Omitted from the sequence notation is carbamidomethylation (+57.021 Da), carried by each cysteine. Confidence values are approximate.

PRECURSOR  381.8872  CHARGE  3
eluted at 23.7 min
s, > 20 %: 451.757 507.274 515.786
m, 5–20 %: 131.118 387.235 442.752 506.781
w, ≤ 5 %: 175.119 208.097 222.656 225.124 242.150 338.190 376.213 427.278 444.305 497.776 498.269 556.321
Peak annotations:
175.119 y1
222.656 y3^2
225.124 b2-NH3
242.150 b2
376.213 parent-NH3^3
387.235 y6^2
427.278 y3-NH3
442.752 y7-H2O^2
444.305 y3
451.757 y7^2
506.781 y8-H2O^2
507.274 y8-NH3^2
515.786 y8^2
556.321 y4-NH3
Plausible peptides: {"IQESIERLR": "99%"}
Precursor error: -0.9 ppm | Explained intensity: 95% | Backbone bonds with an ion: 5 of 8 | Observed mass: 1142.640 Da | Order not fixed by the main ion series: S4-E6, R7-L8

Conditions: The sample: run type: standard. Dissociation method: HCD. Material: synthetic peptides.